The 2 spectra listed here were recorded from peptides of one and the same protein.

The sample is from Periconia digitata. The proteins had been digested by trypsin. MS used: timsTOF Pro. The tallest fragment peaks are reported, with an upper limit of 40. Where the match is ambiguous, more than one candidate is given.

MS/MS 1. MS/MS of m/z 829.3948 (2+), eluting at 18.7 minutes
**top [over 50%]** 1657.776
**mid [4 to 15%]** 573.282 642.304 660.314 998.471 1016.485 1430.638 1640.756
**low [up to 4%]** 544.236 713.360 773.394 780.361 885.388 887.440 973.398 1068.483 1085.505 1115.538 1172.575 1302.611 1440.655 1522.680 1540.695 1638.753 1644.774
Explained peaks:
y5+ 573.282
y6+ 660.314
y7+ 773.394
y8+ 887.440
y9+ 1016.485
y10+ 1115.538
y11+ 1172.575
y13+ 1430.638
b6+ 642.304
b8+ 885.388
b9+ 998.471
b10+ 1085.505
b13+ 1440.655
y14-H2O+ 1540.695
b10-NH3+ 1068.483
precursor+ 1657.776
Top candidate: VQEEGVENLSPEEAK
Chance of being right: 0.99
Alternatives: none

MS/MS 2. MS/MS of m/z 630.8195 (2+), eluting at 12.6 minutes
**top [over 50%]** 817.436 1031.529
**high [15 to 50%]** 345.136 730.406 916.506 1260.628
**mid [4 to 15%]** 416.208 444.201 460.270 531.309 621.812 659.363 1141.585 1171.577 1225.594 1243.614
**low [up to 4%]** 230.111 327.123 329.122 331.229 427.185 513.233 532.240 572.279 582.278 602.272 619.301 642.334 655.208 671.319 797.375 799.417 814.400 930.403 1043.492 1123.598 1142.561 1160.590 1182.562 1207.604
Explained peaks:
y3+ 331.229
y4+ 460.270
y5+ 531.309
y6+ 659.363
y7+ 730.406
y8+ 817.436
y9+ 916.506
y10+ 1031.529
b2+ 230.111
b3+ 345.136
b4+ 444.201
b6+ 602.272
b9+ 930.403
b10+ 1043.492
y6-NH3+ 642.334
y8-H2O+ 799.417
y11-H2O+ 1141.585
y11-NH3+ 1142.561
b3-H2O+ 327.123
b4-NH3+ 427.185
b5-H2O+ 513.233
a4+ 416.208
precursor-H2O++ 621.812
precursor+ 1260.628
Top candidate: TQDVSAQAEIAK
Chance of being right: 0.99
Alternatives: none

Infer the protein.
Nucleoprotein TPR/MLP1 domain-containing protein (PDIGIT_LOCUS3805, A0A9W4U7B5).